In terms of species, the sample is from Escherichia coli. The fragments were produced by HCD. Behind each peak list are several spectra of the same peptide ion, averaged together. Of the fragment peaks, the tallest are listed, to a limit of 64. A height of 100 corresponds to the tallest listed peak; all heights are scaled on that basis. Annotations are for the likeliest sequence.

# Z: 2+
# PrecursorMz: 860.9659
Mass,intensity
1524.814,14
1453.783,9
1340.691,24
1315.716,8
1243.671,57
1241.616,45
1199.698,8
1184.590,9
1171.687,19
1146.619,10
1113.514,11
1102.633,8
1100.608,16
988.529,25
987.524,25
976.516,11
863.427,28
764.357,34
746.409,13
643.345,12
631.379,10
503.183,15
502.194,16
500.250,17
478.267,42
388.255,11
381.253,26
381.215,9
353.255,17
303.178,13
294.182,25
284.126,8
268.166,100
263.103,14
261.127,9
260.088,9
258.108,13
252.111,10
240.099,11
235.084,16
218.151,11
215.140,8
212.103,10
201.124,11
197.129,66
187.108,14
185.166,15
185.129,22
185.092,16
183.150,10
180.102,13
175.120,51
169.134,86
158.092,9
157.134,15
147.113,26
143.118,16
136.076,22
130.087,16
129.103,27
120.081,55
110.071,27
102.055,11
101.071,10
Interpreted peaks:
- y1 +K, 147.113
- y2 +F, 294.182
- y3 +S, 381.215
- y4 +P, 478.267
- y12, 1184.590
- y13 +G, 1241.616
- y15 +LV, 1453.783
- y16 +A, 1524.814
- b2 +PV, 197.129
- b3 +A, 268.166
- b4 +L, 381.253
- b14, 1243.671
- y1-H2O, 129.103
- y1-NH3, 130.087
- a2, 169.134
- a4, 353.255
- internal AL-CO, 157.134
- internal PS, 185.092
- internal AL, 185.129
- Imm-F, 120.081
Leading candidate: PVALVGGATGLIGDPSFK with a sodium ion in place of a proton (+21.982 Da); the site is not settled (99%)
Source protein: Tyrosine--tRNA ligase (tyrS, P0AGJ9)